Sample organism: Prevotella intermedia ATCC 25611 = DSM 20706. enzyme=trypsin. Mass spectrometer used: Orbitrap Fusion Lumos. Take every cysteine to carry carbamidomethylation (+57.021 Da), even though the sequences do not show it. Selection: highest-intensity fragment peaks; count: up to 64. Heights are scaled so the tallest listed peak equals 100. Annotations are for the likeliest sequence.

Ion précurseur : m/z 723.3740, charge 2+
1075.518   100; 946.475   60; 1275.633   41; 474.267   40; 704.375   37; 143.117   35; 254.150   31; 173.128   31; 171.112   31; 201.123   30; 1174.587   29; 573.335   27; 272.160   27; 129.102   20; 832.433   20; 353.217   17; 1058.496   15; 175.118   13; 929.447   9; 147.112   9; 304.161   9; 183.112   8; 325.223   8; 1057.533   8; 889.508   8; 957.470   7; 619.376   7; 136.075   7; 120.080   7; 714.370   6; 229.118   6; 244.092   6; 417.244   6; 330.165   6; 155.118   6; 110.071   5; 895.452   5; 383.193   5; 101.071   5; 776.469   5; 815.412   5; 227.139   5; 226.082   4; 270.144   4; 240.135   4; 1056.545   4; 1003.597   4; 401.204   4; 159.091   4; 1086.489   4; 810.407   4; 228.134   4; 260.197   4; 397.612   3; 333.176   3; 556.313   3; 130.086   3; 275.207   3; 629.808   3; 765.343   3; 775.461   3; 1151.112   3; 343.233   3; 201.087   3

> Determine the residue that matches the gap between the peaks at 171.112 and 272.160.
The spacing comes out at 101.048. That corresponds to threonine (T), residue mass 101.048.

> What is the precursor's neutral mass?
1444.733 Da = 2 × (m/z − 1.00728).

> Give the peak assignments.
[(101.071, "imm(Q)"), (143.117, "a2"), (171.112, "b2"), (173.128, "internal-VT-CO"), (175.118, "y1"), (183.112, "internal-VT-H2O"), (201.123, "internal-VT"), (226.082, "internal-EN-H2O"), (229.118, "internal-VE"), (244.092, "internal-EN"), (254.150, "b3-H2O"), (272.160, "b3"), (304.161, "y2"), (330.165, "internal-TVE"), (353.217, "b4-H2O"), (417.244, "y3"), (474.267, "y4"), (556.313, "y5-NH3"), (573.335, "y5"), (629.808, "y11-NH3²⁺"), (704.375, "y6"), (714.370, "p-H2O²⁺"), (815.412, "y7-NH3"), (832.433, "y7"), (929.447, "y8-NH3"), (946.475, "y8"), (1058.496, "y9-NH3"), (1075.518, "y9"), (1174.587, "y10"), (1275.633, "y11")]

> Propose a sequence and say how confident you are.
AVTVENQMVGLER (0.99)